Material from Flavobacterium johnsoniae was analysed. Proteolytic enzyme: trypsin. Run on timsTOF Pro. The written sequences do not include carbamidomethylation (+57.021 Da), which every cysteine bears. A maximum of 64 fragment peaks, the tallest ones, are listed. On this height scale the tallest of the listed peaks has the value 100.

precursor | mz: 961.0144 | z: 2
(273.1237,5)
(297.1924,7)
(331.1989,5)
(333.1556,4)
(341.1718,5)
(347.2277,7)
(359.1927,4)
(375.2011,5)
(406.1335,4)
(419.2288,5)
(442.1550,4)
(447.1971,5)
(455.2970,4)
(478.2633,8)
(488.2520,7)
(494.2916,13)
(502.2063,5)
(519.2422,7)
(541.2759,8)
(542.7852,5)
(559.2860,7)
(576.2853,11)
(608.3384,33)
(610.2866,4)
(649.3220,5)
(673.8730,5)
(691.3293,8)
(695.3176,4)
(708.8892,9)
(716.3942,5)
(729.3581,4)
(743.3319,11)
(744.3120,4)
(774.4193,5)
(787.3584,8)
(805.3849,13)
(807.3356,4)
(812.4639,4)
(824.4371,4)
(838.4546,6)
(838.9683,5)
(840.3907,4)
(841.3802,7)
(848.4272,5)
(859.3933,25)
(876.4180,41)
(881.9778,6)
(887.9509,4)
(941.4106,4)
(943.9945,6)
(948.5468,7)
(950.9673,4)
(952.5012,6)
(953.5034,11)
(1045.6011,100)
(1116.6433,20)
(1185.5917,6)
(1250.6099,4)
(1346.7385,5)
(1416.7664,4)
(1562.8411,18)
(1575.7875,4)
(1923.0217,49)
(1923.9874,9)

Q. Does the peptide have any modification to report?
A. None.

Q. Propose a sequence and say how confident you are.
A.
  SASIFANNAPGGIINFISK, probability 99%

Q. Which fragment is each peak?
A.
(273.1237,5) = unknown
(297.1924,7) = unknown
(331.1989,5) = a4
(333.1556,4) = int FAN
(341.1718,5) = unknown
(347.2277,7) = y3
(359.1927,4) = b4
(375.2011,5) = int INF
(406.1335,4) = unknown
(419.2288,5) = int ASIF
(442.1550,4) = unknown
(447.1971,5) = int FANN
(455.2970,4) = unknown
(478.2633,8) = unknown
(488.2520,7) = b5-H2O
(494.2916,13) = y4
(502.2063,5) = unknown
(519.2422,7) = unknown
(541.2759,8) = unknown
(542.7852,5) = unknown
(559.2860,7) = b6-H2O
(576.2853,11) = unknown
(608.3384,33) = y5
(610.2866,4) = unknown
(649.3220,5) = unknown
(673.8730,5) = unknown
(691.3293,8) = b7
(695.3176,4) = unknown
(708.8892,9) = unknown
(716.3942,5) = unknown
(729.3581,4) = unknown
(743.3319,11) = unknown
(744.3120,4) = unknown
(774.4193,5) = unknown
(787.3584,8) = b8-H2O
(805.3849,13) = b8
(807.3356,4) = unknown
(812.4639,4) = unknown
(824.4371,4) = unknown
(838.4546,6) = y16 2+
(838.9683,5) = unknown
(840.3907,4) = unknown
(841.3802,7) = unknown
(848.4272,5) = a9
(859.3933,25) = b9-NH3
(876.4180,41) = b9
(881.9778,6) = y17 2+
(887.9509,4) = unknown
(941.4106,4) = unknown
(943.9945,6) = unknown
(948.5468,7) = y9
(950.9673,4) = unknown
(952.5012,6) = p-NH3 2+
(953.5034,11) = unknown
(1045.6011,100) = y10
(1116.6433,20) = y11
(1185.5917,6) = unknown
(1250.6099,4) = unknown
(1346.7385,5) = unknown
(1416.7664,4) = unknown
(1562.8411,18) = y15
(1575.7875,4) = unknown
(1923.0217,49) = unknown
(1923.9874,9) = unknown

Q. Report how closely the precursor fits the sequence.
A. theoretical_mz=961.0125; error=+1.9 ppm.

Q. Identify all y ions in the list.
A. y3, y4, y5, y9, y10, y11, y15, y16 and y17.